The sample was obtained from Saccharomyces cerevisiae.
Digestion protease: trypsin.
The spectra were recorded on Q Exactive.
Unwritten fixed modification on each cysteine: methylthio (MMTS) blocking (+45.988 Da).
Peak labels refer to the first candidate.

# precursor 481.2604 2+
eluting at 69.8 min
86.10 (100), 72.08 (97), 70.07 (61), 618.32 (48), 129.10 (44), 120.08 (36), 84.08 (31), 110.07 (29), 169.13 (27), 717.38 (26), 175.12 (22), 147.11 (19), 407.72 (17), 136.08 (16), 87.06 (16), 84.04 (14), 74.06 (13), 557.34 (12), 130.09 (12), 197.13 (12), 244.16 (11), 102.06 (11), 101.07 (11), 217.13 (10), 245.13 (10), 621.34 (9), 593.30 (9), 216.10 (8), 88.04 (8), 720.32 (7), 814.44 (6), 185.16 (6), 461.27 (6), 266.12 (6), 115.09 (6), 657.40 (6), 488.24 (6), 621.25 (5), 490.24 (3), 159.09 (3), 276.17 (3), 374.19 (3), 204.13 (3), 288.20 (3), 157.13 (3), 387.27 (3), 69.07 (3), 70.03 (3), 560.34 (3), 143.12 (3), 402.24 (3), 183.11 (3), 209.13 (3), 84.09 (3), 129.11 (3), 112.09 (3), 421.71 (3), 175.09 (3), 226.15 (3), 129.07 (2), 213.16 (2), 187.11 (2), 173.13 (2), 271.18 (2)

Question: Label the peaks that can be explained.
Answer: P immonium (70.07); V immonium (72.08); E-H2O immonium (84.04); L/I immonium (86.10); N immonium (87.06); E immonium (102.06); R-NH3 immonium (112.09); F immonium (120.08); int. PV-CO (169.13); y_1 (175.12); int. VS (187.11); int. PV (197.13); a_2 (217.13); b_2 (245.13); y_3 (402.24); y_7^2 (407.72); y_5 (618.32); y_6 (717.38); y_7 (814.44)

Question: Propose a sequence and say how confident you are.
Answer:
#1 FPVSELNR: 0.90

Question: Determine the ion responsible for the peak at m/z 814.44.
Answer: m/z 814.44 is identified as y_7, representing the last 7 residues (PVSELNR), charge 1+.

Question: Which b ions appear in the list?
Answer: b2.

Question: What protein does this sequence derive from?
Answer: Chromatin structure-remodeling complex protein RSC30 (RSC30, P38781), residues 827 to 834 (shared; other genes: 1).

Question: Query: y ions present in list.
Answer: y1, y3, y5, y6 and y7.